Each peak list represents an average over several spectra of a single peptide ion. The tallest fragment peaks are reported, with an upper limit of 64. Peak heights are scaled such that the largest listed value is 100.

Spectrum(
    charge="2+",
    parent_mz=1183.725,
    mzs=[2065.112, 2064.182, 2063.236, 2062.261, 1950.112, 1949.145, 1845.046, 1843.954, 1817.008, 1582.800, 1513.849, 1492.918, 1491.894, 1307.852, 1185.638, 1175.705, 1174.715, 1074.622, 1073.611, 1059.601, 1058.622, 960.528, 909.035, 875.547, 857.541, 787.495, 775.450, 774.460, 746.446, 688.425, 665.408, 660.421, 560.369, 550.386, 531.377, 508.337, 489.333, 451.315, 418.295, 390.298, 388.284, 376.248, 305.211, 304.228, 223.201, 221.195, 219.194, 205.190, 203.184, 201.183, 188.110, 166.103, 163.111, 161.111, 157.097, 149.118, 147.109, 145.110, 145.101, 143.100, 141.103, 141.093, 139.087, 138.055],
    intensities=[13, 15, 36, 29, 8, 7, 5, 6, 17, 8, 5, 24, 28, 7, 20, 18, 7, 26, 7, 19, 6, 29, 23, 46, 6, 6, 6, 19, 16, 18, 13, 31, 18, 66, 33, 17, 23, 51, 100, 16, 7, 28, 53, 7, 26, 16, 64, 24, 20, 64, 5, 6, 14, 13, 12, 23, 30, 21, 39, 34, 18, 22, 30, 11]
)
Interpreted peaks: 451.315 = y1; 550.386 = y2; 665.408 = y3; 875.547 = y5; 1307.852 = y6; 1949.145 = y12; 418.295 = b1; 531.377 = b2; 660.421 = b3; 774.460 = b4; 960.528 = b6; 1059.601 = b7; 1491.894 = b8; 746.446 = b8++; 909.035 = b11++; 857.541 = y5-H2O; 390.298 = a1; 1174.715 = precursor-H2O++; 305.211 = cleaved tag; 775.450 = b4 iso1; 1492.918 = b8 iso1
Interpretation: (itraq8)-ILENGEVK(itraq8)PLDVK(itraq8)
Probability: 99%
Other possibilities: n/a
PTMs: an iTRAQ 8-plex tag on the N-terminus, an iTRAQ 8-plex tag on K8 and an iTRAQ 8-plex tag on K13
Elemental formula: C86[13C]21H184N25[15N]3O30
Intensity explained: 42%
Bond coverage: 10 of 12
Protein match: Co-chaperonin GroES (groES, P0A6F9)
Residues: 48-60
Taxon: Escherichia coli

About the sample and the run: The sample was prepared from Escherichia coli. The fragmentation method was HCD.